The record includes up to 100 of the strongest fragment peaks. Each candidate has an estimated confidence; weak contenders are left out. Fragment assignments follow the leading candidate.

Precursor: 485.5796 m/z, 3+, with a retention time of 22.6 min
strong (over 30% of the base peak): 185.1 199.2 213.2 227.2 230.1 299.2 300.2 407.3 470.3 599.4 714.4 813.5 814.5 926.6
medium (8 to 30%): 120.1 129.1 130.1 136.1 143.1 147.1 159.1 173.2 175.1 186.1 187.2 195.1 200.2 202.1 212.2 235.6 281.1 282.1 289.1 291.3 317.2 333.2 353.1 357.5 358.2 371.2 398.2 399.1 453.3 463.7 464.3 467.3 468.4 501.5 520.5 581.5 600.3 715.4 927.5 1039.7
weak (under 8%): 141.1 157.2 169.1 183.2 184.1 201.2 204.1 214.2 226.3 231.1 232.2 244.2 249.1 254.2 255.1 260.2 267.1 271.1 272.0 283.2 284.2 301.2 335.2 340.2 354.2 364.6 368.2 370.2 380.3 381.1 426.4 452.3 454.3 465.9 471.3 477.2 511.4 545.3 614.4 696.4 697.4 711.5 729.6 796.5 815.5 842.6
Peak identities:
  175.1 y(1) +R
  232.2 y(2) +G
  333.2 y(3) +T
  470.3 y(4) +H
  599.4 y(5) +E
  714.4 y(6) +D
  813.5 y(7) +V
  407.3 y(7)++
  926.6 y(8) +I
  463.7 y(8)++
  1039.7 y(9) +I
  520.5 y(9)++
  230.1 b(2) +DN
  317.2 b(3) +S
  371.2 b(7)++
  157.2 y(1)-H2O
  452.3 y(4)-H2O
  453.3 y(4)-NH3
  696.4 y(6)-H2O
  697.4 y(6)-NH3
  212.2 b(2)-H2O
  213.2 b(2)-NH3
  299.2 b(3)-H2O
  202.1 a(2)
  289.1 a(3)
  398.2 b(4)-H2O or y(7)-H2O++
  471.3 y(4) isotope
  600.3 y(5) isotope
  715.4 y(6) isotope
  814.5 y(7) isotope
  927.5 y(8) isotope
Proposed sequence: DNSVIIVDEHTGR
Match probability: 99%
Also possible: none
Formula: C60H99N19O23 | Theoretical neutral mass: 1453.7161 Da | Cleavages seen: 11 of 12 | Protein match: Protein translocase subunit SecA (secA, P57297) | Position in protein: 330-342 | Measured neutral mass: 1453.717 Da | Order not shown by the fragments: D1-N2

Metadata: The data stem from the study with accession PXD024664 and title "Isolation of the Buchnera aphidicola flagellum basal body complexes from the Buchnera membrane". organism=Buchnera aphidicola str. APS (Acyrthosiphon pisum). Conditions of this sample: strain: APS (symbiont of Acyrthosiphon pisum); material: Buchnera cells isolated from pea aphids; host: Acyrthosiphon pisum line LSR1, 4th instar. Protein digestion was performed with trypsin. The instrument was Orbitrap Fusion. Fragment tolerance: 0.5 m/z.